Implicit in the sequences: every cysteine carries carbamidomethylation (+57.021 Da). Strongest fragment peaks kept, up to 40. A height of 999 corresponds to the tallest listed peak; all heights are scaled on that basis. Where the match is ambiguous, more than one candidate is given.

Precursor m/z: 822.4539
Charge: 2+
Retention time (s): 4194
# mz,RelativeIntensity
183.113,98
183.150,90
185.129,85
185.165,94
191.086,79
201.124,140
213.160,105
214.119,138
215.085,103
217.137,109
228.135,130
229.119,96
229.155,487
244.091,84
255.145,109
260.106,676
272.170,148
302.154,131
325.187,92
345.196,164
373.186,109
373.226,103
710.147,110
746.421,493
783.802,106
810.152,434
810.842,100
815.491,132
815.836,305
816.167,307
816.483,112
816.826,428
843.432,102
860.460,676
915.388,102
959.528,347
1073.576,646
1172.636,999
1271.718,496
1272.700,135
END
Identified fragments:
y2 +PR: 272.17
y3 +T: 373.23
y6 +PLY: 746.42
y7 +N: 860.46
y8 +V: 959.53
y9 +N: 1073.58
y10 +V: 1172.64
y11 +V: 1271.72
b3 +AGM: 260.11
b4 +I: 373.19
y2-NH3: 255.15
y7-NH3: 843.43
a4: 345.20
internal IV-CO: 185.17
internal IV: 213.16
internal VN: 214.12
internal GMI: 302.15
internal NPL: 325.19
Possible sequences:
#1 AGMIVVNVNPLYTPR 99%
Calculated monoisotopic mass: 1642.8865 Da
Cleavages seen: 9 of 14
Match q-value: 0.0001
Precursor neutral mass: 1642.893 Da

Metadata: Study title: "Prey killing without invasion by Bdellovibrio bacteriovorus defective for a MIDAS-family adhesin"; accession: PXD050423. The sample: organism: Escherichia coli prey with Bdellovibrio bacteriovorus predator; strain: B. bacteriovorus HD100 Δbd0875 on E. coli S17-1; material: empty bdelloplasts enriched by Percoll gradient; genotype: predator deletion of bd0875 (MIDAS adhesin). Proteolytic enzyme: trypsin. How were the spectra acquired? On Q Exactive, using HCD.